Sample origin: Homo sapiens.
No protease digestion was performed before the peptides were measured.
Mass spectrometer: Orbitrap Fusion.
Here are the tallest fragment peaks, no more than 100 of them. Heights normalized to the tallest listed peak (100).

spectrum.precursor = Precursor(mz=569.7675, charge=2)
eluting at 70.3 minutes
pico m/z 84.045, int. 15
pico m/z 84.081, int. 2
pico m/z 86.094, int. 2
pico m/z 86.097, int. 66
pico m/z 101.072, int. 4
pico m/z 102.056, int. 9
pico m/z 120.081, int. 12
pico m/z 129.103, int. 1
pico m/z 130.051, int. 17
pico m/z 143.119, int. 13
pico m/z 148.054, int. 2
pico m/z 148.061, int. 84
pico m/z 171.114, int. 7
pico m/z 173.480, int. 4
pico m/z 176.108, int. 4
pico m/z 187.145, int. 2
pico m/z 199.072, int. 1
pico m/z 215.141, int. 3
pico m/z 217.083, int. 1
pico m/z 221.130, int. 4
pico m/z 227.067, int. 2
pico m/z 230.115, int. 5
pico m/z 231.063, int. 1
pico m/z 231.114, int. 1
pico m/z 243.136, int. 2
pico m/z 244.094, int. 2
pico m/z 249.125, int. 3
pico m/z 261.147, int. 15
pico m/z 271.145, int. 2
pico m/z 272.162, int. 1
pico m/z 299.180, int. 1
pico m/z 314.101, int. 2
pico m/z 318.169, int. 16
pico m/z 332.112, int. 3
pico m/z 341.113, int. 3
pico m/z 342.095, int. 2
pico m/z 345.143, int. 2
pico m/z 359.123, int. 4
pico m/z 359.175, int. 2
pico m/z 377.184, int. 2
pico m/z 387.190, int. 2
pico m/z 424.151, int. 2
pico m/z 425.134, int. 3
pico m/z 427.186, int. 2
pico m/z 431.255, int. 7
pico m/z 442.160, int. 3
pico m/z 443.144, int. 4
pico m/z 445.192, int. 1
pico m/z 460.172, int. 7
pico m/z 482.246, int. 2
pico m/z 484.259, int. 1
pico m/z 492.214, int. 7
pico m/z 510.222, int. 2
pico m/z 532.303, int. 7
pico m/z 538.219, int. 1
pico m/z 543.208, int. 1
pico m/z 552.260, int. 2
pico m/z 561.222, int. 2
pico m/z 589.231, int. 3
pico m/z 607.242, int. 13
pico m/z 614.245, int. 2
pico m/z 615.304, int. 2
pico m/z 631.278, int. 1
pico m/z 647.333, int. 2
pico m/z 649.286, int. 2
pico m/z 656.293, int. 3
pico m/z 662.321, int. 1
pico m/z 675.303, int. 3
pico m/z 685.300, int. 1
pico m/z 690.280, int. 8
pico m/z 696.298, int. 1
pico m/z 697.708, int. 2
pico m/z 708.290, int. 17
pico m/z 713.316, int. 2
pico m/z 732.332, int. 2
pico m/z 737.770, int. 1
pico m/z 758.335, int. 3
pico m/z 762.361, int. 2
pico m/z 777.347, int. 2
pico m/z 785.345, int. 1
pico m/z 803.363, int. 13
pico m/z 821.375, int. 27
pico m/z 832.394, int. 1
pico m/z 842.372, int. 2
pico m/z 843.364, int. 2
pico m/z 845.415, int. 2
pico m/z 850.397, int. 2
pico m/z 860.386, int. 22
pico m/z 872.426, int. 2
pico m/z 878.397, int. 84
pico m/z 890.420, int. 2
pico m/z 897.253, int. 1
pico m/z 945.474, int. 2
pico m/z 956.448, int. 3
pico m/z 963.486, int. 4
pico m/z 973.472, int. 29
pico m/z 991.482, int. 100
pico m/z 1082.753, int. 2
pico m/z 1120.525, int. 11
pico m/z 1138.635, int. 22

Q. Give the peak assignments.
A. y1 (148.06), y2 (261.15), y3 (318.17), y4 (431.26), y5 (532.30), y6 (647.33), y7 (762.36), y8 (890.42), b2 (249.13), b3 (377.18), b4 (492.21), b5 (607.24), b6 (708.29), b7 (821.38), b8 (878.40), b9 (991.48), y1-H2O (130.05), y2-H2O (243.14), b2-H2O (231.11), b3-H2O (359.18), b5-H2O (589.23), b6-H2O (690.28), b7-H2O (803.36), b8-H2O (860.39), b9-H2O (973.47), a2 (221.13), a8 (850.40), a9 (963.49), int LG-CO (143.12), int LG (171.11), int TL-CO (187.15), int DT-H2O (199.07), int TL (215.14), int DT (217.08), int TQ (230.12), int DD (231.06), int QD (244.09), int TLG (272.16), int DDT-H2O (314.10), int DDT (332.11), int TQD (345.14), int QDD (359.12), int DTLG (387.19), int TQDD (460.17), immonium E-H2O (84.05), immonium L/I (86.10), immonium Q (101.07), immonium E (102.06), immonium F (120.08)

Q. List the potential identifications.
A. FTQDDTLGLE [highly likely, 95%]

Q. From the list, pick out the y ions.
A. y1, y2, y3, y4, y5, y6, y7 and y8.

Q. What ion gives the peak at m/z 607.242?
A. The peak at m/z 607.242 comes from b5, that is, the first 5 residues (FTQDD), charge 1+.

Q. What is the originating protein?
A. Transforming acidic coiled-coil-containing protein 3 (TACC3, Q9Y6A5), residues 82 to 91.